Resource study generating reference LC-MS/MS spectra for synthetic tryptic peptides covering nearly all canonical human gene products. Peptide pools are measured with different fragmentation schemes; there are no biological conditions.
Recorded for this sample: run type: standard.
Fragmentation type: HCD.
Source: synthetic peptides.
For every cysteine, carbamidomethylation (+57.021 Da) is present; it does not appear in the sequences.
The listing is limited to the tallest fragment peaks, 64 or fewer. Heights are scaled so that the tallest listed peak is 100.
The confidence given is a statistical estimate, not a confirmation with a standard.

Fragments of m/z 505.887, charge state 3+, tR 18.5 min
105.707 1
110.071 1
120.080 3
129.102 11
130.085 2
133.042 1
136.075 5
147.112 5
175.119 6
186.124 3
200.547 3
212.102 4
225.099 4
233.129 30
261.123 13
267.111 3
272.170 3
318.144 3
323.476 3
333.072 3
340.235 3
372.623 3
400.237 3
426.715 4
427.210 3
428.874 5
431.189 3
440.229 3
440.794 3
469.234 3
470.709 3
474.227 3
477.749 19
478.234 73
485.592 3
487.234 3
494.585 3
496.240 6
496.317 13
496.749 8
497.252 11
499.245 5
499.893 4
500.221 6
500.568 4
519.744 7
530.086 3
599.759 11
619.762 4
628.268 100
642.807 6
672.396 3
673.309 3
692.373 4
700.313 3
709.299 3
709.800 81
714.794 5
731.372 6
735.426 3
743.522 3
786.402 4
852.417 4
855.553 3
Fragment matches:
* 628.27 = y11++
* 709.80 = y12++
* 233.13 = a2
* 261.12 = b2
* 599.76 = y10++
* 519.74 = y9++
* 175.12 = y1
* 136.08 = Imm-Y
* 426.72 = y7++
* 852.42 = y7
* 619.76 = y11-NH3++
* 120.08 = Imm-F
* 186.12 = internal GK
* 318.14 = b3
* 133.04 = Imm-C(cam)
What it could be:
  PYGCGECGKAFNR (99%)
Elemental formula: C63H94N20O20S2 | Share of listed intensity explained: 49% | Cleavages seen: 6 of 12